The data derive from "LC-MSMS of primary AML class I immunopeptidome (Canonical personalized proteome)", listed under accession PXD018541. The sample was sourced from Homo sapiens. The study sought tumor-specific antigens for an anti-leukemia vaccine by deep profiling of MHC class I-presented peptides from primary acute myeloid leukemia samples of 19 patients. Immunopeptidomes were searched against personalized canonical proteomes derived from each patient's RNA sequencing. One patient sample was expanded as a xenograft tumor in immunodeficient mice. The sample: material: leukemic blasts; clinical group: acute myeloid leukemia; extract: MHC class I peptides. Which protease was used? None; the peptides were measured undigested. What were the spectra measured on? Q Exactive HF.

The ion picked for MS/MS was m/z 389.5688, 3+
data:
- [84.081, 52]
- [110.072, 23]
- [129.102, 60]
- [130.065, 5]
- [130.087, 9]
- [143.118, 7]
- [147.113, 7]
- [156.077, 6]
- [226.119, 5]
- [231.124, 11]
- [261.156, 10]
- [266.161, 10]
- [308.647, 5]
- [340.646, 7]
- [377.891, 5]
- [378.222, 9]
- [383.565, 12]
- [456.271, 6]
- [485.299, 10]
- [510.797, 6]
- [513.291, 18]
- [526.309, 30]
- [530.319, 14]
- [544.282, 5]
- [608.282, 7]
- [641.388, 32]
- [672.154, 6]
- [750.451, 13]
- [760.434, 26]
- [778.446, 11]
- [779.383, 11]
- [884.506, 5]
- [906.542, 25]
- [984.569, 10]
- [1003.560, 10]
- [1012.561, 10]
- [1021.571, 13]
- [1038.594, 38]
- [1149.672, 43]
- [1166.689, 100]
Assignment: RLWGKHKNK, probability 99%
PTMs: none
From protein: ETS-related transcription factor Elf-1 (ELF1, P32519)
Position in protein: 248-256
Species: Homo sapiens
Labelled peaks: {"K-NH3 immonium": 84.081, "H immonium": 110.072, "y1-H2O": 129.102, "y1-NH3": 130.087, "y1": 147.113, "y2": 261.156, "p-H2O^3": 383.565, "b3": 456.271, "a4": 485.299, "b8^2": 510.797, "b4": 513.291, "y4": 526.309, "b5": 641.388, "a6": 750.451, "b6-H2O": 760.434, "b6": 778.446, "b7": 906.542, "b8-NH3": 1003.560, "p": 1166.689}